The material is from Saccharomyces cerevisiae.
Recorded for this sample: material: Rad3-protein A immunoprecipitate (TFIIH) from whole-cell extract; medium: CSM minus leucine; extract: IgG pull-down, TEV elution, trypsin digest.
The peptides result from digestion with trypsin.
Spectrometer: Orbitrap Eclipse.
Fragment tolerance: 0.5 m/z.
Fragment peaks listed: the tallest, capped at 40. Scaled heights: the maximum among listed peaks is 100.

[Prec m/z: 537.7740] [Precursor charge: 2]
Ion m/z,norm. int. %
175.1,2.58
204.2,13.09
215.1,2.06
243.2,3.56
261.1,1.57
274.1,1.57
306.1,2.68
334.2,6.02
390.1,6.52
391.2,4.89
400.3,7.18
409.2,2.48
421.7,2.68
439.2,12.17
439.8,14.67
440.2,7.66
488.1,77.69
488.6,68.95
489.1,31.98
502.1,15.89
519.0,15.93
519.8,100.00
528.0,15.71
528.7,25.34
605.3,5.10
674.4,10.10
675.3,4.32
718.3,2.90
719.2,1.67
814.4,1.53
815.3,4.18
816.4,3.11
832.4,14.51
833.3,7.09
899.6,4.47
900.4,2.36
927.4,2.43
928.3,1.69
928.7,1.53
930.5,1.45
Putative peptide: LENLTNENK
Confidence: strong, 90%
Formula: C44H75N13O18
Theoretical neutral mass: 1073.5353 Da
Precursor error: -1.7 ppm
Share of listed intensity explained: 14%
Cleavages seen: 5 of 8
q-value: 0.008
From protein: Protein MUM2 (MUM2, P38236)
Taxon: Saccharomyces cerevisiae
Precursor neutral mass: 1073.533 Da
Order taken from the database: L1-E2, T5-N6, N8-K9
Interpreted peaks:
m/z 261.1: y_2
m/z 390.1: y_3
m/z 605.3: y_5
m/z 718.3: y_6
m/z 832.4: y_7
m/z 815.3: y_7-NH3
m/z 215.1: a_2
m/z 528.7: p-H2O^2+
m/z 719.2: y_6 isotope
m/z 833.3: y_7 isotope